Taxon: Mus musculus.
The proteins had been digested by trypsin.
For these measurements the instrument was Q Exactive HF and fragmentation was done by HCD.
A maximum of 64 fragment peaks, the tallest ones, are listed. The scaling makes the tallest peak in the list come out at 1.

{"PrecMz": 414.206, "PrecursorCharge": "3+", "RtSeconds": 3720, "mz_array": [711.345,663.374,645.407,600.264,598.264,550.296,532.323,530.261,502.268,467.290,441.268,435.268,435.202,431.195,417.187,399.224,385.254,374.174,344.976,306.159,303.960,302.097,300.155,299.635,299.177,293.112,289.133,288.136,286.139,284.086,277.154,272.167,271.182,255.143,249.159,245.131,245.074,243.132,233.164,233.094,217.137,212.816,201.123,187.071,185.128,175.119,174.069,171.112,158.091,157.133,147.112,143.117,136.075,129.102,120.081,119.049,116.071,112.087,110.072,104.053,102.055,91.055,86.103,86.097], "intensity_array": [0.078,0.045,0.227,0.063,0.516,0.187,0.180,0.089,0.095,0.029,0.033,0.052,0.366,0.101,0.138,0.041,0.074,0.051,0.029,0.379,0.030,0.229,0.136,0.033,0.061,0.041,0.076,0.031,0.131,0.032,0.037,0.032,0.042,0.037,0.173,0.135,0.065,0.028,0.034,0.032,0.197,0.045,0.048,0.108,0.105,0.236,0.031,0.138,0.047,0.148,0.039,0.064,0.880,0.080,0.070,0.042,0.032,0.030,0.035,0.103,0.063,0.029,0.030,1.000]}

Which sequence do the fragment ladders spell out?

For the precursor at m/z 414.206 in charge state 3+, the neutral mass is 1239.596 Da.

We read the y series from the C-terminus, starting from water plus a proton (19.018):
y1 175.119: +156.101 = R
y2 306.159: +131.040 = M
y3 435.202: +129.043 = E
y4 598.264: +163.062 = Y
y5 711.345: +113.081 = L/I
Beyond the last y ion, up to the whole peptide (MH+): 529.26 = a stretch that the mass alone does not identify

b fragments, read from the N-terminus, starting with one proton (1.007):
b2 245.131: +244.124 = a gap, perhaps F + P, or L/I + M
b3 374.174: +129.043 = E
b4 431.195: +57.021 = G
b5 530.261: +99.066 = V

What the steps support is <gap 244.124>EGVLYEMR; they leave the rest open. Any L could be I.

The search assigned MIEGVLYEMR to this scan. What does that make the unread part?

MI accounts for the 244.124 gap (calc. 244.125).
Peptide mass: 1239.599 Da (calculated).

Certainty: firm, 99%
Interpreted peaks:
y1: 175.119
y2: 306.159
y3: 435.202
y4: 598.264
y4(2+): 299.635
y5: 711.345
b2: 245.131
b3: 374.174
b4: 431.195
b5: 530.261
y1-NH3: 158.091
y2-NH3: 289.133
y3-H2O: 417.187
a2: 217.137
a5: 502.268
int. EG: 187.071
int. IE: 243.132
int. LY-CO: 249.159
int. LY: 277.154
int. EGV: 286.139
int. YE: 293.112
int. IEG: 300.155
int. IEGV: 399.224
imm. L/I: 86.097
imm. E: 102.055
imm. M: 104.053
imm. R-NH3: 112.087
imm. Y: 136.075